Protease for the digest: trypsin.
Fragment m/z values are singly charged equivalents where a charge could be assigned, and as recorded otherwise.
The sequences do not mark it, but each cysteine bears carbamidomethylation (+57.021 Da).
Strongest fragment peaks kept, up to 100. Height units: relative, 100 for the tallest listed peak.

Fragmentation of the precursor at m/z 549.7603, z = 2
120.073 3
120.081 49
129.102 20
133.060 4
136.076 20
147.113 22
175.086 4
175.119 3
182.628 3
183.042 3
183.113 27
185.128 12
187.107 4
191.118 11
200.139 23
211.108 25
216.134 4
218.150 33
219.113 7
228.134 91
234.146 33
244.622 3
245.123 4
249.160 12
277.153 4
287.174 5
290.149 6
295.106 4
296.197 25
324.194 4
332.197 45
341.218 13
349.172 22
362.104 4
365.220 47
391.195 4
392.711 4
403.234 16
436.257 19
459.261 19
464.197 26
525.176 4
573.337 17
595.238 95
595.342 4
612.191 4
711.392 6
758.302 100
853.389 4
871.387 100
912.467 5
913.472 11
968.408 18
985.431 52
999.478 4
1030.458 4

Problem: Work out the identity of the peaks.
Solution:
| m/z | ion |
|---|---|
| 147.113 | y1 |
| 234.146 | y2 |
| 349.172 | y3 |
| 464.197 | y4 |
| 595.238 | y5 |
| 758.302 | y6 |
| 871.387 | y7 |
| 985.431 | y8 |
| 228.134 | b2 |
| 341.218 | b3 |
| 129.102 | y1-H2O |
| 216.134 | y2-H2O |
| 968.408 | y8-NH3 |
| 211.108 | b2-NH3 |
| 324.194 | b3-NH3 |
| 200.139 | a2 |
| 249.160 | int LY-CO |
| 277.153 | int LY |
| 362.104 | int MDD |
| 391.195 | int NLY |
| 136.076 | Y immonium |

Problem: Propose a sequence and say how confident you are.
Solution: LNLYMDDSK, secure

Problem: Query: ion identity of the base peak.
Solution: Assignment for m/z 758.302: y6, i.e. the last 6 residues (YMDDSK), charge 1+.

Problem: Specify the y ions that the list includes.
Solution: y1, y2, y3, y4, y5, y6, y7 and y8.

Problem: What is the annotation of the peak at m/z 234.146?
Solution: The identity of the m/z 234.146 peak is y2: the last 2 residues (SK), charge 1+.